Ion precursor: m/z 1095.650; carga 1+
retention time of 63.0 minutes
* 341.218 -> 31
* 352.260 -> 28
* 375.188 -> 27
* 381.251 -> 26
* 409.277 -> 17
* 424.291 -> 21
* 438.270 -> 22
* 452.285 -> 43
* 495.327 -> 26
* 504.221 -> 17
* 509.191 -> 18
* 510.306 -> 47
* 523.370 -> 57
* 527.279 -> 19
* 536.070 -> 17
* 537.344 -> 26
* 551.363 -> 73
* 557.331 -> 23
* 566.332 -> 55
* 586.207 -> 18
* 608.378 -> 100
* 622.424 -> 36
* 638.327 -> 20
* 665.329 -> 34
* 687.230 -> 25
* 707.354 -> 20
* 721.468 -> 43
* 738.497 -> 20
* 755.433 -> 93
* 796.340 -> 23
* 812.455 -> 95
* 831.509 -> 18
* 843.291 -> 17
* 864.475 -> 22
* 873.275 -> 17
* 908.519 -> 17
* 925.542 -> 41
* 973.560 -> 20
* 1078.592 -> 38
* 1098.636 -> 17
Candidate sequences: {"AVLGPLGLQEV": "99%"}
Modified residues: none | Monoisotopic mass: 1094.6336 Da | Intensity explained: 50% | Bond coverage: 7 of 10 | From protein: Thiamine-triphosphatase (THTPA, Q9BU02) | Taxon: Homo sapiens | Order taken from the database: A1-V2, Q9-V11
Fragment annotation: b(4) = 341.218; y(3) = 375.188; internal LGPL = 381.251; b(5) = 438.270; a(6) = 523.370; y(5)-H2O = 527.279; b(6) = 551.363; b(7) = 608.378; b(8) = 721.468; y(7) = 755.433; y(8) = 812.455; b(9)-H2O = 831.509; y(9)-NH3 = 908.519; y(9) = 925.542

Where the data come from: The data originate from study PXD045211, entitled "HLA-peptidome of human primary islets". Sample from Homo sapiens. The analysis was done without digesting the sample with a protease. The data come from timsTOF SCP.